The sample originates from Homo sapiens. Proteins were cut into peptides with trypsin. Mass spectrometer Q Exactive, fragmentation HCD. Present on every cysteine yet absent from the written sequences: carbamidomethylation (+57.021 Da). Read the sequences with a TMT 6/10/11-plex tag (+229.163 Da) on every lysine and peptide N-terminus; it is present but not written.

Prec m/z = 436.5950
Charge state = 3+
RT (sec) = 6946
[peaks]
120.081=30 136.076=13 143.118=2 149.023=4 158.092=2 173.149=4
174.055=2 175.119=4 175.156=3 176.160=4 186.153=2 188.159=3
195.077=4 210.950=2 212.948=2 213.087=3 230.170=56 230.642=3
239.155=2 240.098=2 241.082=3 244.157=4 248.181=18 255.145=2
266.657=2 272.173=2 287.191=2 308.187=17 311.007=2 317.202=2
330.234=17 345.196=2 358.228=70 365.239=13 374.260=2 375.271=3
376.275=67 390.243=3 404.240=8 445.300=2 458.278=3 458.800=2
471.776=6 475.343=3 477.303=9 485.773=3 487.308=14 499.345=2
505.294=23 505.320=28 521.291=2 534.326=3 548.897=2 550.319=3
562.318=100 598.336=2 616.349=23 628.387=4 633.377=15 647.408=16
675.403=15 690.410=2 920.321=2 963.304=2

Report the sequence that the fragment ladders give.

The precursor ion at m/z 436.5950 carries charge 3+, so its neutral mass is 1306.763 Da.

y ladder, read from the C-terminal end, beginning with water plus a proton (19.018):
y1 376.275: +357.257 = K(+229.16)
y2 505.320: +129.045 = E
y3 633.377: +128.057 = Q
Last y ion to MH+: 674.39 = a stretch that the mass alone does not identify

b series, reading in from the N-terminus, initial value a proton (1.007):
b1 358.228: +357.221 = Q with the terminal +229.16
b2 505.294: +147.066 = F
b3 562.318: +57.024 = G
b4 675.403: +113.085 = L/I
From the last b ion to the whole peptide (MH+ - H2O): 614.36 = a stretch that the mass alone does not identify

The peptide in the match is QFGLQEK, at 1306.765 Da by calculation. Telling L from I takes more than these masses.

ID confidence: very high
Explained peaks:
y1 +K	376.275
y2 +E	505.320
y3 +Q	633.377
b1 +Q	358.228
b2 +F	505.294
b3 +G	562.318
b4 +L	675.403
y2-H2O	487.308
y2-H2O²⁺	244.157
y3-NH3	616.349
y3-H2O²⁺	308.187
a1	330.234
a2	477.303
a3	534.326
a4	647.408
Imm-F	120.081
intact tag	230.170